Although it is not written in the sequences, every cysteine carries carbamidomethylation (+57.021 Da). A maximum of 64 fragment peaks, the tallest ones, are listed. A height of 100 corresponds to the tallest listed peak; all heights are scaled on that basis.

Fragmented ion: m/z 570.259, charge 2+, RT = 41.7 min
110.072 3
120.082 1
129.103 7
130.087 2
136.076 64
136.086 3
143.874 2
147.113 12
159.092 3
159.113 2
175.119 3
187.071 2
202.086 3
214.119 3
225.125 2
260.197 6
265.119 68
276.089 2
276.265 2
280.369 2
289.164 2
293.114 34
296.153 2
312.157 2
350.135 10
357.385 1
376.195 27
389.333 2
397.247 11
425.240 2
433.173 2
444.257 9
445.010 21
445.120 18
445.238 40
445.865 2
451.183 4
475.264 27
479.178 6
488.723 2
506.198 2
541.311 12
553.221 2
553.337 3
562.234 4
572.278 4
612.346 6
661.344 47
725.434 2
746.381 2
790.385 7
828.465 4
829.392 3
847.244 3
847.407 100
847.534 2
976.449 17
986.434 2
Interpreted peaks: y(1) = 175.119 | y(2) = 289.164 | y(3) = 376.195 | y(4) = 475.264 | y(5) = 661.344 | y(6) = 790.385 | y(7) = 847.407 | y(8) = 976.449 | b(2) = 293.114 | b(3) = 350.135 | b(4) = 479.178 | y(7)-H2O = 829.392 | a(2) = 265.119 | a(4) = 451.183 | internal EG = 187.071 | imm. Y = 136.076 | imm. W = 159.092
Assignment: YEGEWVSNR
Estimated confidence: 99%
Formula: C50H70N14O17 | Intensity explained: 67% | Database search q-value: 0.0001 | From protein: Junctophilin (Jph3, D3ZWH2) | Position in protein: 311-319 | Species: Rattus norvegicus | Residues whose order the peaks leave open: none

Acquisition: The sample material stems from Rattus norvegicus. The sample: strain: Sprague-Dawley; material: primary hippocampal neurons; extract: streptavidin pull-down of biotinylated proteins. Enzymatic digestion was performed using trypsin. Dissociation method: HCD.